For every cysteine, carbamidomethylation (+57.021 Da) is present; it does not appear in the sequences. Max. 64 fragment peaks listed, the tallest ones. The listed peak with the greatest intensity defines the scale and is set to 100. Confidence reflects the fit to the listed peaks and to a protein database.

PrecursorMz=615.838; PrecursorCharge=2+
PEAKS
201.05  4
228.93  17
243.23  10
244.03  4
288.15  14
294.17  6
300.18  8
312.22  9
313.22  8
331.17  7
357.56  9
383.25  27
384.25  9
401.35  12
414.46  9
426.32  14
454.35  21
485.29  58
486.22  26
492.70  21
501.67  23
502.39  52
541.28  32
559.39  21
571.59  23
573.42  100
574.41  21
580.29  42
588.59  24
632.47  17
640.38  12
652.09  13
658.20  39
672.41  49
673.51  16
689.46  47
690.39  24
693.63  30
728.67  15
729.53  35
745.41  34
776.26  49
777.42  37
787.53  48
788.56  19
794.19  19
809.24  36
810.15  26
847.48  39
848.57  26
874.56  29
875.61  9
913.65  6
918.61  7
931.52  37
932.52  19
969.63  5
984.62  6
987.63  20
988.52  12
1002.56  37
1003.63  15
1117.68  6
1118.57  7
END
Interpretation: IDAGSDVATILR (99%)
Mods: none | Intensity explained: 47% | Precursor neutral mass: 1229.661 Da
What each peak is: y5 573.42 | y4 502.39 | y6 672.41 | y7 787.53 | b7 658.20 | y10 1002.56 | y9 931.52 | b8 729.53 | b6-H2O 541.28 | y8 874.56 | y3-H2O 383.25 | y5+i 574.41 | y11^2 or b6 559.39 | y7+i 788.56 | y9+i 932.52 | y6+i 673.51 | y10+i 1003.63 | y2 288.15 | b5-H2O 426.32 | y3 401.35 | b7-H2O 640.38 | y3-H2O+i 384.25 | y8+i 875.61 | b3 300.18 | y11 1117.68 | y10-H2O 984.62 | y9-H2O 913.65 | a2 201.05

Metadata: The sample analysed here came from Arabidopsis thaliana. Digested with trypsin. Acquired on LTQ Orbitrap Velos. MS2 resolution: low (0.5 m/z tolerance).